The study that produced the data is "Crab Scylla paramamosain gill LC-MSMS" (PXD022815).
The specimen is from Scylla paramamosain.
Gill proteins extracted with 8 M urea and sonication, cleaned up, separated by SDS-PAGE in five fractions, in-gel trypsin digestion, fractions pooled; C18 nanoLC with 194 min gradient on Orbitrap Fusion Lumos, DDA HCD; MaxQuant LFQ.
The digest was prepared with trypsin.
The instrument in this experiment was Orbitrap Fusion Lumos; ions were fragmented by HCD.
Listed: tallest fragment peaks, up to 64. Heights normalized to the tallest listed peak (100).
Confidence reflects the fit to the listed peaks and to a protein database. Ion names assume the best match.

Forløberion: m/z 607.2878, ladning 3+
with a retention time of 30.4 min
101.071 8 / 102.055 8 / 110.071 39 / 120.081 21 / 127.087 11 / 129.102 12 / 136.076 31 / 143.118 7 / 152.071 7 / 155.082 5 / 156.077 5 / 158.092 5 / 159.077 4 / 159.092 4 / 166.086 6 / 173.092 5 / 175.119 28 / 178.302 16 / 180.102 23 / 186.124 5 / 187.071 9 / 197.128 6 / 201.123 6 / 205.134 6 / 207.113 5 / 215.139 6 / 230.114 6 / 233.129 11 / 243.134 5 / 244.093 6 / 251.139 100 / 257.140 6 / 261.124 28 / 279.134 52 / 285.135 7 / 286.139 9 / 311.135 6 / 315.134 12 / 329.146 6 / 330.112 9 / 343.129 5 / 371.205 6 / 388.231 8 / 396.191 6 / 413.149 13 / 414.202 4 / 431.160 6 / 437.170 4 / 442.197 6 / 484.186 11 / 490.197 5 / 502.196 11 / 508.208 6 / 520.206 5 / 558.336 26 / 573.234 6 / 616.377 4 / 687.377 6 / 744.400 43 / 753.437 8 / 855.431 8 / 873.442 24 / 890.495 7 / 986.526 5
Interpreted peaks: Q immonium at 101.071; a_1 at 102.055; y_1-NH3 at 158.092; a_2 at 173.092; y_1 at 175.119; internal GEG at 244.093; b_3-H2O at 330.112; y_3-NH3 at 371.205; y_3 at 388.231; b_4-H2O at 431.160; b_5-H2O at 502.196; b_5 at 520.206; y_5 at 558.336; b_6-H2O at 573.234; y_6 at 687.377; y_7 at 744.400; y_8-H2O at 855.431; y_8 at 873.442; y_9 at 986.526
Proposed peptides:
1. EAM[+15.9949]TAADQLEGEGINVR | confident
Modifications: oxidation on M3
Theoretical neutral mass: 1818.8418 Da
Error: -0.1 ppm
Bond coverage: 8 of 16
Neutral mass: 1818.842 Da